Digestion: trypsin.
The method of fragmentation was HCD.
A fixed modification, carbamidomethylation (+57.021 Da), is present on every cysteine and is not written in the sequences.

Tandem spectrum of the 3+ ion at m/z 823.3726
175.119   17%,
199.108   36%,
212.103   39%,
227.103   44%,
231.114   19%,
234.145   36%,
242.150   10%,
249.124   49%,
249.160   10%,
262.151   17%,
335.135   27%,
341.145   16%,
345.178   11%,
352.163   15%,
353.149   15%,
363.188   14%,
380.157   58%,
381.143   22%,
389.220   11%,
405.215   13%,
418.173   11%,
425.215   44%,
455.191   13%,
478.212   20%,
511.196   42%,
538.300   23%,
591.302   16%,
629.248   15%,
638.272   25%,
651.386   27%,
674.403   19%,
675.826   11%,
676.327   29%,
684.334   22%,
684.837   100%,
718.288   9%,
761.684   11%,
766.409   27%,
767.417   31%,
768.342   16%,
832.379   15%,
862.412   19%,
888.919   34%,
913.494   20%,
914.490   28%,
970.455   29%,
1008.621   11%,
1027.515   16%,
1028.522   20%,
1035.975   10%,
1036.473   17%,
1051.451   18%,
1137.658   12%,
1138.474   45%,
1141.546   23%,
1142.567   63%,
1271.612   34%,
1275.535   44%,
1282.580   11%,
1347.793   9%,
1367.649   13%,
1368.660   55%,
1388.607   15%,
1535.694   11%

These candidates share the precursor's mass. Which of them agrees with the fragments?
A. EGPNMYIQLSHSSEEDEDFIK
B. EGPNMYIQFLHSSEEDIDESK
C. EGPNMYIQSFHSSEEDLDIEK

B.

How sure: 99%
Peaks accounted for:
234.145: y2
363.188: y3
478.212: y4
591.302: y5
1051.451: y9
1138.474: y10
1275.535: y11
638.272: y11++
1388.607: y12
1535.694: y13
768.342: y13++
832.379: y14++
888.919: y15++
970.455: y16++
1035.975: y17++
345.178: y3-H2O
380.157: b4-H2O
381.143: b4-NH3
511.196: b5-H2O
389.220: int(IQF)
405.215: int(YIQ)
1036.473: y17++ isotope
Another precursor seems to contribute: EFPENNFDLIYSR [z=2] - y1 175.119, y2 262.151, y3 425.215, y4 538.300, y5 651.386, y6 766.409